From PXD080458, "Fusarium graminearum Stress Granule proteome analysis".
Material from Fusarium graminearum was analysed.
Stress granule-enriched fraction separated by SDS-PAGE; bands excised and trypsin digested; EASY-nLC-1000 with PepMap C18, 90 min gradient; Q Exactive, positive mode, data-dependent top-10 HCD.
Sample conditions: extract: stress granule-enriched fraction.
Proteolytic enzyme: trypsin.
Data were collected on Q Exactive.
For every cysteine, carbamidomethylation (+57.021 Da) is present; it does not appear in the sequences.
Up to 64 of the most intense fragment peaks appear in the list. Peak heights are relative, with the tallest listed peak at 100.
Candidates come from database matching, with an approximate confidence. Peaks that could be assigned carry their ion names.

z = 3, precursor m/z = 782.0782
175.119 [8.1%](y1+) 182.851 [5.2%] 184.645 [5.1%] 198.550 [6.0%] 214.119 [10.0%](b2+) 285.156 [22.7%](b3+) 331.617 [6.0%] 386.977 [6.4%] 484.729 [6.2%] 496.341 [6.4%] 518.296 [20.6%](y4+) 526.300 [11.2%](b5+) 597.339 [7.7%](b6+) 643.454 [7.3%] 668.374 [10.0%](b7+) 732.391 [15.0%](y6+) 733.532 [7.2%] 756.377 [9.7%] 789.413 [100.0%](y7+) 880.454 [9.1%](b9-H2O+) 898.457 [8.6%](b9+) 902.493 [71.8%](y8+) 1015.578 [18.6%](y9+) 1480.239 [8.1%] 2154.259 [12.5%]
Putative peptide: VNALQAATEASCLILGVDETIR
Conf.: very high
Lower-ranked matches: -
Molecular formula: C99H170N28O35S
Backbone bonds with an ion: 12 of 21
Taxon: Gibberella zeae
Precursor neutral mass: 2343.213 Da